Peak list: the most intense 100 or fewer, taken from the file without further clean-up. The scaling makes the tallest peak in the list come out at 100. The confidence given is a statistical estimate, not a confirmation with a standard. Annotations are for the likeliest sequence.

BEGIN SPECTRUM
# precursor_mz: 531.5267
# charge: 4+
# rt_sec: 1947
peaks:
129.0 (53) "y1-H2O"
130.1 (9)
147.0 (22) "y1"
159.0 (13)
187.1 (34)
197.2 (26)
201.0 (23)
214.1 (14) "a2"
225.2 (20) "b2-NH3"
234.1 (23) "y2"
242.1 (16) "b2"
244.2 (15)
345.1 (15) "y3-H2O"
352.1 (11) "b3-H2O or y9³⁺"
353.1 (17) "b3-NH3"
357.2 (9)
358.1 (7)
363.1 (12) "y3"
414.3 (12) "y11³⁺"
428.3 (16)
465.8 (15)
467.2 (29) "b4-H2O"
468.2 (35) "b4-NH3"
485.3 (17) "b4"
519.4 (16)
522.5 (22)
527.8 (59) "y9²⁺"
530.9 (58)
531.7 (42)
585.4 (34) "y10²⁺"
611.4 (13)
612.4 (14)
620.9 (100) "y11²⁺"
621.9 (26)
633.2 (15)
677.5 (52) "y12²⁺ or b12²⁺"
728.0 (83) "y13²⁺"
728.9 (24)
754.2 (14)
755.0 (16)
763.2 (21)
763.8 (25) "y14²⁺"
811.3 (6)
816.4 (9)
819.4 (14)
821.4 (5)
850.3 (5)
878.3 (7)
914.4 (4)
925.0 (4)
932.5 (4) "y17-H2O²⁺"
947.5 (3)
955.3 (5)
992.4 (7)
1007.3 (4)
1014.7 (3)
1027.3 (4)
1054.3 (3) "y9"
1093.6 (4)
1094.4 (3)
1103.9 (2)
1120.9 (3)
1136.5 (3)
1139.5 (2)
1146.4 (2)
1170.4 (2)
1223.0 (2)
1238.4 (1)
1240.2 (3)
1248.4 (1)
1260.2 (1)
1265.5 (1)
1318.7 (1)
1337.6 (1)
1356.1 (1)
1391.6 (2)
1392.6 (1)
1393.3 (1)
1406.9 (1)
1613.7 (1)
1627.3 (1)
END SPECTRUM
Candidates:
- QLQDIATLADQRQAAHESK	99%
Elemental formula: C88H147N29O32
Monoisotopic mass: 2122.0767 Da
Explained intensity: 54%
Source protein: Importin 7 S homeolog isoform X1 (ipo7.S, A0A8J0V8W0)
Position in protein: 991-1009

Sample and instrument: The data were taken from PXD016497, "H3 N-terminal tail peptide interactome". The sample under study is from Xenopus laevis. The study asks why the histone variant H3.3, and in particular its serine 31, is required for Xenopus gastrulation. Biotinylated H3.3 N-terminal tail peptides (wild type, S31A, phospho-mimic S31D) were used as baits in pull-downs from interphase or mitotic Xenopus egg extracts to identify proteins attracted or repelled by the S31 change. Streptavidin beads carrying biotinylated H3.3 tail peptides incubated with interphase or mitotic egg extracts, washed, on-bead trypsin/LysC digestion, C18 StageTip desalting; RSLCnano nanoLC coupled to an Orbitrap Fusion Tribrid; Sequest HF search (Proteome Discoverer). Experimental condition: material: egg extract; extract: biotinylated H3.3 N-terminal tail peptide pull-down, streptavidin beads. Proteolytic enzyme: trypsin. Fragmentation type: HCD. Low-resolution MS/MS; allow 0.5 m/z on fragment masses.